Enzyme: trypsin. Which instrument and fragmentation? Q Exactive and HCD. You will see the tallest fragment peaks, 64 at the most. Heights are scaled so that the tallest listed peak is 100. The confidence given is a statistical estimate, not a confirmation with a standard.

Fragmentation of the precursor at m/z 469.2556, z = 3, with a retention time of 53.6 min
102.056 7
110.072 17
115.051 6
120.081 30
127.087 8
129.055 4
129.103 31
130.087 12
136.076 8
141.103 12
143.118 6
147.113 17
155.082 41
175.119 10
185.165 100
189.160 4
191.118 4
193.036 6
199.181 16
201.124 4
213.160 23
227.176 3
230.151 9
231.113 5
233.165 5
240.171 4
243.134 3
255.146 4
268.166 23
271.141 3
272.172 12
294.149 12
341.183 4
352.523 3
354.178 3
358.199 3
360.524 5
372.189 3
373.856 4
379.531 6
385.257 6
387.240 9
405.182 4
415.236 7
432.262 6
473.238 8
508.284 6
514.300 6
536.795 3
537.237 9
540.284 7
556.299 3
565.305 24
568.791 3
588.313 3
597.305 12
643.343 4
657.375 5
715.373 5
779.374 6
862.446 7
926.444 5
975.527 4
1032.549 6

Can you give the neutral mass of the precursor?
First m/z − 1.00728, then × 3: 1404.745 Da.

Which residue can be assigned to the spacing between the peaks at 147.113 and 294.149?
The residue mass of methionine (M) with oxidation is 147.035, which matches the gap of 147.036.

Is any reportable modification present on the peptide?
Yes: a diglycine remnant of ubiquitin on K7 and oxidation on M10.

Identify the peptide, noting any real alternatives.
LVPGLFK(+114.04)NEM(+15.99)K (99%)

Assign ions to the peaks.
m/z 102.056: imm. E
m/z 120.081: imm. F
m/z 129.103: y1-H2O
m/z 130.087: y1-NH3
m/z 147.113: y1
m/z 185.165: a2
m/z 213.160: b2
m/z 230.151: y2-CH4SO
m/z 268.166: internal-PGL
m/z 294.149: y2
m/z 405.182: y3-H2O
m/z 415.236: internal-PGLF
m/z 473.238: y4-CH4SO
m/z 537.237: y4
m/z 565.305: y9-CH4SO^2
m/z 597.305: y9^2
m/z 657.375: internal-PGLFK(+114.04)
m/z 715.373: y5-CH4SO
m/z 779.374: y5
m/z 862.446: y6-CH4SO
m/z 926.444: y6
m/z 975.527: y7-CH4SO
m/z 1032.549: y8-CH4SO

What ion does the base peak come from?
The identity of the m/z 185.165 peak is a2: the first 2 residues (LV), charge 1+, minus CO.

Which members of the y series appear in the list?
y1, y2, y4, y5, y6 and y9.

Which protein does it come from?
Polycomb complex protein BMI-1 (BMI1, P35226), residues 82 to 92.

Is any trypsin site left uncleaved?
Zero.